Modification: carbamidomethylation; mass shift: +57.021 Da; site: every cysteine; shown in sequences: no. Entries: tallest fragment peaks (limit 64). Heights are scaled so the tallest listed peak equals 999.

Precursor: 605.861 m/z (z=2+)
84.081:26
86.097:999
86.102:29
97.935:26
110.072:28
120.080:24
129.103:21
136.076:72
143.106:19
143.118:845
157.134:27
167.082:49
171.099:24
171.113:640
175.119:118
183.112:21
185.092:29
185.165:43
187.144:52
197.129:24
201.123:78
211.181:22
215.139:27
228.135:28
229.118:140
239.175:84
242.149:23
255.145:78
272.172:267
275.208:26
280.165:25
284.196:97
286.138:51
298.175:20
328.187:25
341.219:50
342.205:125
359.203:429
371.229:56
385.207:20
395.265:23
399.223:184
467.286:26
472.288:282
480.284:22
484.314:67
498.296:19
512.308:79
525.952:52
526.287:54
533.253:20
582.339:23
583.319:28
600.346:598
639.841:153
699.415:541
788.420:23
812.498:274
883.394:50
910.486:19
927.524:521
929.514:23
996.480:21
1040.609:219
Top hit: GILN(deam)LVQISPR (firm, 99%)
Mods: deamidation on N4 | Formula: C54H95N15O16 | Explained intensity: 86% | Protein match: Vitellogenin (NEMVEDRAFT_v1g205229, A7S177) | Location: 206-216 | Neutral mass: 1209.707 Da
Peak annotations:
84.081:26 [unknown]
86.097:999 [imm L/I]
86.102:29 [unknown]
97.935:26 [unknown]
110.072:28 [unknown]
120.080:24 [unknown]
129.103:21 [unknown]
136.076:72 [unknown]
143.106:19 [unknown]
143.118:845 [a(2)]
157.134:27 [unknown]
167.082:49 [internal-SP-H2O]
171.099:24 [unknown]
171.113:640 [b(2)]
175.119:118 [y(1)]
183.112:21 [internal-IS-H2O]
185.092:29 [internal-SP]
185.165:43 [unknown]
187.144:52 [unknown]
197.129:24 [unknown]
201.123:78 [internal-IS]
211.181:22 [unknown]
215.139:27 [unknown]
228.135:28 [internal-VQ]
229.118:140 [internal-LN(deam)]
239.175:84 [unknown]
242.149:23 [internal-QI]
255.145:78 [y(2)-NH3]
272.172:267 [y(2)]
275.208:26 [unknown]
280.165:25 [internal-ISP-H2O]
284.196:97 [b(3)]
286.138:51 [unknown]
298.175:20 [internal-ISP]
328.187:25 [internal-N(deam)LV]
341.219:50 [internal-LVQ]
342.205:125 [internal-ILN(deam)]
359.203:429 [y(3)]
371.229:56 [a(4)]
385.207:20 [unknown]
395.265:23 [unknown]
399.223:184 [b(4)]
467.286:26 [unknown]
472.288:282 [y(4)]
480.284:22 [unknown]
484.314:67 [a(5)]
498.296:19 [unknown]
512.308:79 [b(5)]
525.952:52 [unknown]
526.287:54 [unknown]
533.253:20 [unknown]
582.339:23 [y(5)-H2O]
583.319:28 [y(5)-NH3]
600.346:598 [y(5)]
639.841:153 [unknown]
699.415:541 [y(6)]
788.420:23 [unknown]
812.498:274 [y(7)]
883.394:50 [unknown]
910.486:19 [unknown]
927.524:521 [y(8)]
929.514:23 [unknown]
996.480:21 [unknown]
1040.609:219 [y(9)]

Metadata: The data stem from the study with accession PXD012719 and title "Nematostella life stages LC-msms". Origin (species): Nematostella vectensis. Enzymatic digestion was performed using trypsin. The peptide ions were fragmented by HCD; the mass spectrometer was Q Exactive.